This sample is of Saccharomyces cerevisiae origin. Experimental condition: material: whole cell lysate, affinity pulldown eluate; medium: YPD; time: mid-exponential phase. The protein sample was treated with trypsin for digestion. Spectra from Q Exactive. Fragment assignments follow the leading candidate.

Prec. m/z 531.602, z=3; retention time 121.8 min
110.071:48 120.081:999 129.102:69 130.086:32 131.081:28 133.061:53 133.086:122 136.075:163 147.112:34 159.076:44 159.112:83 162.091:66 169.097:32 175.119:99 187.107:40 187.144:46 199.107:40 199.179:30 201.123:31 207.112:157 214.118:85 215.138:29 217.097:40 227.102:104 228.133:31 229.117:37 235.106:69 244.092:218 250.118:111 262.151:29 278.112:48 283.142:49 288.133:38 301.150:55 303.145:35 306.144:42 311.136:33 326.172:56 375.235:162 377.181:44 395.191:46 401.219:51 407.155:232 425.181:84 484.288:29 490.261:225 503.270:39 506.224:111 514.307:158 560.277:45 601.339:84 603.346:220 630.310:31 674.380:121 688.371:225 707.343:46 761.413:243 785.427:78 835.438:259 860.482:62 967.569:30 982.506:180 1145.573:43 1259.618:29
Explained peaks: 120.081 Imm-F, 129.102 y1-H2O, 130.086 y1-NH3, 136.075 Imm-Y, 147.112 y1, 159.112 int SV-CO, 169.097 int SV-H2O, 187.107 int SV, 207.112 a2, 214.118 int VN, 217.097 b2-H2O, 235.106 b2, 250.118 int NY-CO, 278.112 int NY, 283.142 int YF-CO, 301.150 int SVN, 311.136 int YF, 377.181 int VNY, 425.181 int NYF, 514.307 y4, 601.339 y5, 630.310 y10++, 688.371 y6, 835.438 y7, 982.506 y8, 1145.573 y9, 1259.618 y10
Potential peptides: {"FSVNYFFSSPNRK": "near certain, 99%"}
Modified residues: none
Molecular formula: C75H105N19O20
Calculated monoisotopic mass: 1591.7783 Da
Explained intensity: 52%
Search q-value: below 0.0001
Organism: Saccharomyces cerevisiae
Neutral mass: 1591.784 Da